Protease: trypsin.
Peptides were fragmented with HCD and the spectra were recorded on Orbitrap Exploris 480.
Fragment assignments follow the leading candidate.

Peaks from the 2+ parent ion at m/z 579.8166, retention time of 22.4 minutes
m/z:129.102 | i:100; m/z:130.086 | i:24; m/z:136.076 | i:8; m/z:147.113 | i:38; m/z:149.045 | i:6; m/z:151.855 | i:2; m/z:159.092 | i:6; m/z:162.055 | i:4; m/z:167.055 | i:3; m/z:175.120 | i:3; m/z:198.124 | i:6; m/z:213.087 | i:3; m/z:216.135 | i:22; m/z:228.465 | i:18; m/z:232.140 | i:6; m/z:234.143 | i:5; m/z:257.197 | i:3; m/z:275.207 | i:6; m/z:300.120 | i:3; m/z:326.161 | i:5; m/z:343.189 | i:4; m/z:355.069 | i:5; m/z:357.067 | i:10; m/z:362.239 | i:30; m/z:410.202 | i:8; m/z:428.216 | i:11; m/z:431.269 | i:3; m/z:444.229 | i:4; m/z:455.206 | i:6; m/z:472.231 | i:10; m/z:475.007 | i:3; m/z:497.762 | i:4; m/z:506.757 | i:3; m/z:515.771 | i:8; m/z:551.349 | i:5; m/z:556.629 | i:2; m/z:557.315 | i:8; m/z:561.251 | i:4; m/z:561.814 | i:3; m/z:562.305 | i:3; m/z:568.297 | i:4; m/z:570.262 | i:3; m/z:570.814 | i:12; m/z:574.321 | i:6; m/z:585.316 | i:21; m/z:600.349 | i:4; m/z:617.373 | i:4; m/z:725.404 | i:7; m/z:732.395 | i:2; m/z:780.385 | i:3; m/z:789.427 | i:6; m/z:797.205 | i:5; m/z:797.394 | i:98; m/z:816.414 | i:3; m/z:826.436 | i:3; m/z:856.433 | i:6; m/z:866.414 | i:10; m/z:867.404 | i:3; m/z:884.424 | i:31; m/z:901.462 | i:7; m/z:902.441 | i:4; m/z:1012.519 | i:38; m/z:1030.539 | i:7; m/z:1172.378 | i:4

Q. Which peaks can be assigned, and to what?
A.
y1: 147.113
y2: 275.207
y3: 362.239
y5: 574.321
b2: 343.189
b3: 472.231
b4: 585.316
b6: 797.394
b7: 884.424
b8: 1012.519
b8(2+): 506.757
y1-H2O: 129.102
y1-NH3: 130.086
y2-H2O: 257.197
b2-NH3: 326.161
b3-NH3: 455.206
b7-H2O: 866.414
b7-NH3: 867.404
b8-H2O(2+): 497.762
a3: 444.229
a7: 856.433
p-H2O(2+): 570.814
SK-H2O internal: 198.124
PD internal: 213.087
SK internal: 216.135
PDS internal: 300.120
PDSK internal: 428.216
W immonium: 159.092

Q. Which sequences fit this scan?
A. WRELPDSKK
Certainty: confident

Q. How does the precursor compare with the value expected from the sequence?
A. Computed m/z 579.8169, giving -0.6 ppm error.